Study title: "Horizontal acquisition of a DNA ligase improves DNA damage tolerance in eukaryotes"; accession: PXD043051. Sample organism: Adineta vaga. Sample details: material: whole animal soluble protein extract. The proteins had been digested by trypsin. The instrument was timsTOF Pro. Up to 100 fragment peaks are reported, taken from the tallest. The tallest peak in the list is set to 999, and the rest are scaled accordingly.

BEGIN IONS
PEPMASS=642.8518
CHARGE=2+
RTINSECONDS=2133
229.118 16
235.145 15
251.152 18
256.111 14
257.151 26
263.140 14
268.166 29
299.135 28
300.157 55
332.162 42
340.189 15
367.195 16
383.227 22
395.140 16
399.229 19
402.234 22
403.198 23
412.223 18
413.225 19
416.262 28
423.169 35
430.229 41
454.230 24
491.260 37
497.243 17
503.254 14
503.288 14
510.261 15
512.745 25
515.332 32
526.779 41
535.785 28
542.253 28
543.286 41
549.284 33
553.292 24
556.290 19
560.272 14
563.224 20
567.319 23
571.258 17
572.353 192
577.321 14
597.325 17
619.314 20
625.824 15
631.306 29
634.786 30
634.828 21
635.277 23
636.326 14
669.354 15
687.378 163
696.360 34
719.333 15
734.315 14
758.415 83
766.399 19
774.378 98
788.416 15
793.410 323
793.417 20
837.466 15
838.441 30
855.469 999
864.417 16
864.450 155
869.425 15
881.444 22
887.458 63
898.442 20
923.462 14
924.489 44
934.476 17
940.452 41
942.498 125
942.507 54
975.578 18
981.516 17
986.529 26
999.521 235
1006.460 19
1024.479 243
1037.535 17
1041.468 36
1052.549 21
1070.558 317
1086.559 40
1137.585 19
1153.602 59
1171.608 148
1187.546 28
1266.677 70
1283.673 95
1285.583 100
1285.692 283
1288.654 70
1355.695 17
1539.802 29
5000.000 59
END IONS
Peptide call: ITAGSPADGVLQR (99%)
Bonds covered: 10 of 12
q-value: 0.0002
Precursor neutral mass: 1283.689 Da
What each peak is: 855.469 -> y8, 1070.558 -> y11, 999.521 -> y10, 572.353 -> y5, 687.378 -> y6, 1171.608 -> y12, 942.498 -> y9, 758.415 -> y7, 1153.602 -> y12-H2O, 924.489 -> y9-H2O, 526.779 -> y11-H2O 2+, 430.229 -> b5, 491.260 -> y10-H2O 2+, 515.332 -> y4, 838.441 -> y8-NH3, 268.166 -> b3-H2O, 416.262 -> y3, 535.785 -> y11 2+, 402.234 -> a5, 1052.549 -> y11-H2O, 412.223 -> b5-H2O, 981.516 -> y10-H2O